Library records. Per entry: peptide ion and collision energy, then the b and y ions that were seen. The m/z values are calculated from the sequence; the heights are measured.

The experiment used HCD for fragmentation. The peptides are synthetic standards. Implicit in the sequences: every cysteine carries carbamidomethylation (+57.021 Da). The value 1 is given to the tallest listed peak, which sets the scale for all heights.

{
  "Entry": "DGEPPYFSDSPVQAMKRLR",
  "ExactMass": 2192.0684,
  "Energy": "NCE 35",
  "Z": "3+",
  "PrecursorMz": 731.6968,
  "data": {"173.056": [0.19, "b2+"],"175.119": [0.41, "y1+"],"288.203": [0.06, "y2+"],"302.098": [0.15, "b3+"],"399.151": [0.02, "b4+"],"451.771": [0.02, "y7++"],"549.832": [0.13, "y9++"],"593.348": [0.93, "y10++"],"650.861": [0.11, "y11++"],"694.377": [0.59, "y12++"],"767.912": [0.87, "y13++"],"774.477": [0.04, "y6+"],"849.443": [0.57, "y14++"],"897.970": [1.00, "y15++"],"902.535": [0.04, "y7+"],"946.496": [0.41, "y16++"],"1185.688": [0.04, "y10+"]}
}

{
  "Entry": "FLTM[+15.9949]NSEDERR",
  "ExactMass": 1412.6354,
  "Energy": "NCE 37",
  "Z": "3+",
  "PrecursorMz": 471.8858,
  "data": {"166.114": [0.23, "y2++"],"175.119": [1.00, "y1+"],"230.635": [1.00, "y3++"],"261.160": [0.27, "b2+"],"288.148": [0.14, "y4++"],"331.220": [0.45, "y2+"],"352.670": [0.05, "y5++"],"396.186": [0.23, "y6++"],"453.207": [0.82, "y7++"],"460.263": [0.45, "y3+"],"526.725": [0.27, "y8++"],"575.290": [0.09, "y4+"],"577.249": [0.73, "y9++"],"633.791": [0.23, "y10++"],"791.364": [0.05, "y6+"],"905.407": [0.09, "y7+"]}
}

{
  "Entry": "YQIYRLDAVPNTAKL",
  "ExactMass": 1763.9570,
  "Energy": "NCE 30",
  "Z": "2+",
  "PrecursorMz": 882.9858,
  "data": {"260.197": [0.39, "y2+"],"292.129": [0.16, "b2+"],"331.234": [0.10, "y3+"],"405.213": [0.03, "b3+"],"432.282": [0.06, "y4+"],"568.277": [0.07, "b4+"],"610.327": [0.03, "b10++"],"643.377": [0.54, "y6+"],"717.872": [0.03, "b12++"],"724.378": [0.06, "b5+"],"742.446": [0.03, "y7+"],"813.483": [0.04, "y8+"],"837.462": [0.03, "b6+"],"952.489": [0.21, "b7+"],"1023.526": [0.19, "b8+"],"1122.594": [1.00, "b9+"],"1333.690": [0.09, "b11+"],"1434.738": [0.09, "b12+"],"1473.842": [0.01, "y13+"],"1505.775": [0.16, "b13+"]}
}

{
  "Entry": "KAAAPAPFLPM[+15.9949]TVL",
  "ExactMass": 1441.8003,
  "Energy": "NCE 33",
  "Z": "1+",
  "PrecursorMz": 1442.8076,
  "data": {"271.176": [0.02, "b3+"],"342.214": [0.10, "b4+"],"439.266": [0.05, "b5+"],"510.303": [0.31, "b6+"],"576.306": [0.49, "y5+"],"607.356": [0.03, "b7+"],"689.390": [0.05, "y6+"],"754.425": [0.23, "b8+"],"867.509": [1.00, "b9+"],"933.511": [0.18, "y8+"],"964.561": [0.03, "b10+"],"1101.601": [0.10, "y10+"],"1111.597": [0.01, "b11+"],"1172.638": [0.02, "y11+"],"1212.645": [0.01, "b12+"],"1311.713": [0.03, "b13+"]}
}

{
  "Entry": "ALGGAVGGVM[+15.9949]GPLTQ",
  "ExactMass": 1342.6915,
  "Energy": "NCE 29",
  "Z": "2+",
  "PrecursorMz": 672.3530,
  "data": {"147.076": [0.77, "y1+"],"185.128": [0.12, "b2+"],"242.150": [0.05, "b3+"],"248.124": [1.00, "y2+"],"299.171": [0.10, "b4+"],"361.208": [0.02, "y3+"],"370.208": [0.29, "b5+"],"458.261": [0.17, "y4+"],"469.277": [0.20, "b6+"],"515.282": [0.24, "y5+"],"526.298": [0.05, "b7+"],"583.320": [0.08, "b8+"],"662.318": [0.14, "y6+"],"682.388": [0.12, "b9+"],"761.386": [0.02, "y7+"],"818.408": [0.02, "y8+"],"829.424": [0.12, "b10+"],"875.429": [0.12, "y9+"],"886.445": [0.20, "b11+"],"974.498": [0.05, "y10+"],"983.498": [0.02, "b12+"],"1096.582": [0.14, "b13+"],"1159.578": [0.01, "y13+"],"1197.630": [0.07, "b14+"]}
}